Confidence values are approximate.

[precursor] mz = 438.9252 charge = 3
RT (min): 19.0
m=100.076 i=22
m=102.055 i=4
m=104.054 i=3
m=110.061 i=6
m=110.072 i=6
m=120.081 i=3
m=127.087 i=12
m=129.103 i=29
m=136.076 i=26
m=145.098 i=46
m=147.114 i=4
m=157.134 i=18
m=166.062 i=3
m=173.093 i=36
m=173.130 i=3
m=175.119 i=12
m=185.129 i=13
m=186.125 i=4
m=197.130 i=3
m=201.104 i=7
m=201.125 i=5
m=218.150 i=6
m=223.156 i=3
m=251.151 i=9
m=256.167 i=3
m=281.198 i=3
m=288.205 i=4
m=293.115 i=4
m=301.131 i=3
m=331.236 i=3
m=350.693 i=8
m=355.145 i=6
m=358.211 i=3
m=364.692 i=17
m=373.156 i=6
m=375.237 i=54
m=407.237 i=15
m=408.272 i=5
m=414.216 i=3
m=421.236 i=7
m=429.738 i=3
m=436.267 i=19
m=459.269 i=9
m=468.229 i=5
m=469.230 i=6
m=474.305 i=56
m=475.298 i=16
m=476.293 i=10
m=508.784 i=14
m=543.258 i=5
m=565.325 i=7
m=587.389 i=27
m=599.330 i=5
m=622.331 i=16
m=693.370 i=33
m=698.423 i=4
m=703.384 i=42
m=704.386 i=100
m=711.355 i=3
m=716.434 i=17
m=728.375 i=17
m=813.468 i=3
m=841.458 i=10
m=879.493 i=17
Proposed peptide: GKIHYEIVSIR, probability 0.99
Modified residues: none | Monoisotopic mass: 1313.7456 Da | Precursor mass error: +6.2 ppm | Matched intensity: 40% | Bonds covered: 9 of 10 | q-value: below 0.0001 | Source protein: Transcription elongation factor GreA (greA, Q725M4) | Position in protein: 144-154 | Taxon: Nitratidesulfovibrio vulgaris | Measured neutral mass: 1313.754 Da
Interpreted peaks: {"immonium E": 102.055, "immonium H": 110.072, "immonium Y": 136.076, "y1": 175.119, "b2": 186.125, "b3-18": 281.198, "y2": 288.205, "y3-17": 358.211, "b6(2+)": 364.692, "y3": 375.237, "a4": 408.272, "internal IHY": 414.216, "b7(2+)": 421.236, "b4": 436.267, "y4": 474.305, "y8(2+)": 508.784, "internal IHYE": 543.258, "y9(2+)": 565.325, "y5": 587.389, "b5": 599.330, "y6-18": 698.423, "b6-17": 711.355, "y6": 716.434, "b6": 728.375, "a7": 813.468, "b7": 841.458, "y7": 879.493}

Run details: Species in the dataset: Nitratidesulfovibrio vulgaris str. Hildenborough and Methanococcus maripaludis S2. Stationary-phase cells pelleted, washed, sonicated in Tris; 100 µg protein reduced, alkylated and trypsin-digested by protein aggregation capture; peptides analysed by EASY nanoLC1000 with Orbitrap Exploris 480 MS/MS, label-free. Sample details: material: whole cells; medium: CCMA medium, anaerobic, 37 °C; time: stationary phase. The digest was prepared with trypsin. Mass spectrometer Orbitrap Exploris 480, fragmentation HCD.